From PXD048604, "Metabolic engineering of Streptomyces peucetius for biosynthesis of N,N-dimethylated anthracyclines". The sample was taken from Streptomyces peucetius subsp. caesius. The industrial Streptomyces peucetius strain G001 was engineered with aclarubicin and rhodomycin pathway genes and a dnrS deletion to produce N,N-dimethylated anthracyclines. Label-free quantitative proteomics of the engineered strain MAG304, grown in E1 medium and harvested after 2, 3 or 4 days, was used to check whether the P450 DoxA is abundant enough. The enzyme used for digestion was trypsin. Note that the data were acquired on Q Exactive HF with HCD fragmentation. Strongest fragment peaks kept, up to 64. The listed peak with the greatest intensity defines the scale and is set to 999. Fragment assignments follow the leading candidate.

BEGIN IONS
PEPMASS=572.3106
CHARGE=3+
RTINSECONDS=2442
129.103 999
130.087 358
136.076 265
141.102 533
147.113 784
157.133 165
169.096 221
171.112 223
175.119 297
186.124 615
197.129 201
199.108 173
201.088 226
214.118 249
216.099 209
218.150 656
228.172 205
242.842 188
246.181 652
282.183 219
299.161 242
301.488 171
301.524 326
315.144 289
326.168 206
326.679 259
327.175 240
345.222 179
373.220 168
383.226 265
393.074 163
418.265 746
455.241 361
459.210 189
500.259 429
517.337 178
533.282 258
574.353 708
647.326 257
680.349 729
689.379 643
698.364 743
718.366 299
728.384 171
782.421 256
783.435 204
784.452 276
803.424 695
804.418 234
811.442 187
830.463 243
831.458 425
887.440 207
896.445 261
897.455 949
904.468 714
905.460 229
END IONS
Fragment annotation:
ion	m/z
y1 +K	147.113
y2 +A	218.150
y4 +SI	418.265
y5 +V	517.337
y6 +G	574.353
y7 +D	689.379
y8 +N	803.424
y9 +T	904.468
b1 +(+57.02)-K	186.124
b4 +WGA	500.259
b5(2+) +P	299.161
b6 +T	698.364
b7 +I	811.442
y1-H2O	129.103
y1-NH3	130.087
y9-NH3	887.440
b6-H2O	680.349
AP-CO internal	141.102
AP internal	169.096
PT-CO internal	171.112
PT internal	199.108
TN internal	216.099
WGA internal	315.144
APTI internal	383.226
Best candidate: (+57.02)-KWGAPTITNDGVSIAK (80%); alternatively K(+57.02)WGAPTITNDGVSIAK (10%)